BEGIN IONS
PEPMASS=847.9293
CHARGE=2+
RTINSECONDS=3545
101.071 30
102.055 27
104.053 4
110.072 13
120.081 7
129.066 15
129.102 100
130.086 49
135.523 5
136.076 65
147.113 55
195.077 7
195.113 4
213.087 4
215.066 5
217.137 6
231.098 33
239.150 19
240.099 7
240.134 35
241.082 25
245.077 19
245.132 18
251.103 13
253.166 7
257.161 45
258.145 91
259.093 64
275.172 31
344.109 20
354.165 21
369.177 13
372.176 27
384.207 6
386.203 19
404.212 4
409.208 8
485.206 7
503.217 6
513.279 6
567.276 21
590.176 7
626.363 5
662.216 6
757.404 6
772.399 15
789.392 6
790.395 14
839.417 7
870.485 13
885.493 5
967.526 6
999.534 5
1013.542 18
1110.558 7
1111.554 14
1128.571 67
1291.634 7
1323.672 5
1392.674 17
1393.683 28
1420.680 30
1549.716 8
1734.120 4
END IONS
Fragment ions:
147.113,y1
275.172,y2
404.212,y3
567.276,y4
1323.672,y10
259.093,b2
372.176,b3
503.217,b4
772.399,b6
885.493,b7
1013.542,b8
1128.571,b9
1291.634,b10
1420.680,b11
129.102,y1-18
130.086,y1-17
257.161,y2-18
258.145,y2-17
386.203,y3-18
241.082,b2-18
354.165,b3-18
485.206,b4-18
1110.558,b9-18
1111.554,b9-17
102.055,a1
231.098,a2
1392.674,a11
839.417,precursor-17^2+
217.137,int. LM-28
245.132,int. LM
513.279,int. RLQD
101.071,imm(Q)
104.053,imm(M)
136.076,imm(Y)
1393.683,a11 isotope
Best candidate: EELMLRLQDYEQK
Chance of being right: 99%
Mods: none
Chemical formula: C73H119N19O25S
Calculated monoisotopic mass: 1693.8345 Da
Share of listed intensity explained: 77%
Backbone bonds with an ion: 10 of 12
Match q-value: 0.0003
Source protein: Ezrin (Ezr, P26040)
Neutral mass: 1693.844 Da
Residues the ladder does not order: L5-R6

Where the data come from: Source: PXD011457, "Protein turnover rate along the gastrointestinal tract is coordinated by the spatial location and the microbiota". Sample source (organism): Mus musculus. The digestion used trypsin. Fragmentation method: HCD.